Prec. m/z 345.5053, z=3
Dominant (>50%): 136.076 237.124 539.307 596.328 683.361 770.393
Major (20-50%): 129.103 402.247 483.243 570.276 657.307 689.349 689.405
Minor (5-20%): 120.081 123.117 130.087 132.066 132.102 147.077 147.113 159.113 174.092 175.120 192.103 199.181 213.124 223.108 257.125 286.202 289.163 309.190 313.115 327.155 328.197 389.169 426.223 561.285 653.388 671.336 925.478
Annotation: 132.102 (y1 +L), 402.247 (y3 +NR), 539.307 (y4 +H), 596.328 (y5 +G), 683.361 (y6 +S), 770.393 (y7 +S), 237.124 (a2), 136.076 (imm Y)
Suggested sequence: TYSSGHNRL
Estimated confidence: 99%
Also possible: n/a
PTMs: none; Calculated monoisotopic mass: 1033.4941 Da; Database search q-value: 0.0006; From protein: Polycomb protein SUZ12 (SUZ12, Q15022); Position in protein: 556-564; Protein's organism: Homo sapiens; Precursor neutral mass: 1033.494 Da; Residues the ladder does not order: T1-Y2, N7-R8

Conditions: The sample is from Homo sapiens. Experimental condition: material: lung tumor tissue; clinical group: non-small cell lung carcinoma; extract: MHC class I immunoprecipitation (W6/32), eluted peptides. Keep in mind that nobody digested this sample with a protease before measuring it. The spectra were recorded on orbitrap.